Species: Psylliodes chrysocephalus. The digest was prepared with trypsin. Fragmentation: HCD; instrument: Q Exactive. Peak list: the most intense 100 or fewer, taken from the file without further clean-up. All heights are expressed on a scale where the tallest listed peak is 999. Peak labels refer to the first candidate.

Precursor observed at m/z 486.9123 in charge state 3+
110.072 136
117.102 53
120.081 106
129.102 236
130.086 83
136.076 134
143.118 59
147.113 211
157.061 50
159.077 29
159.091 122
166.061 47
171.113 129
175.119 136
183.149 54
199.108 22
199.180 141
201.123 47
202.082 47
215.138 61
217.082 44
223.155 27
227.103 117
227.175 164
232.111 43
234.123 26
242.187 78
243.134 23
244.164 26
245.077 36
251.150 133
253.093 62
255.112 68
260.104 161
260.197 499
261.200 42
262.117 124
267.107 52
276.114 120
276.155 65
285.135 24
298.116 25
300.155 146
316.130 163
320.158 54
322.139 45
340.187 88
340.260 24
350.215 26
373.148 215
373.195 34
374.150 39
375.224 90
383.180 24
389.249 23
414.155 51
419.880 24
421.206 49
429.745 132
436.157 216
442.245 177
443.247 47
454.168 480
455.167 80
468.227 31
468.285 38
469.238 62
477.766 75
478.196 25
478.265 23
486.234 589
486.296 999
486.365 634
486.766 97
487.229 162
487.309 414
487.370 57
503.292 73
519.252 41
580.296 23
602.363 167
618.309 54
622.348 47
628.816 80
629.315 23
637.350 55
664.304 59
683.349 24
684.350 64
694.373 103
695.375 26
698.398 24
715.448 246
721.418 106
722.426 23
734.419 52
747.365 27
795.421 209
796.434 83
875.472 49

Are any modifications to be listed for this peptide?
No, there is none to report.

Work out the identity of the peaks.
b_5	454.168
y_1-H2O	129.102
b_5-H2O	436.157
y_1	147.113
y_7	795.421
H immonium	110.072
Y immonium	136.076
b_6 2+	276.114
y_6	694.373
y_3	375.224
y_1-NH3	130.086
b_5 isotope	455.167
y_2	276.155
b_2	253.093
b_7	664.304
y_5	637.350
internal-GYV	320.158
b_6-H2O 2+	267.107
internal-TGYV	421.206
internal-GGS	202.082
internal-TGY	322.139
y_6 isotope	695.375
b_8 2+	383.180

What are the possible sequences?
HDGGSPITGYVVEK (near certain)

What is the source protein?
non-specific serine/threonine protein kinase (PSYICH_LOCUS4557, A0A9P0CR31), residues 6737 to 6750.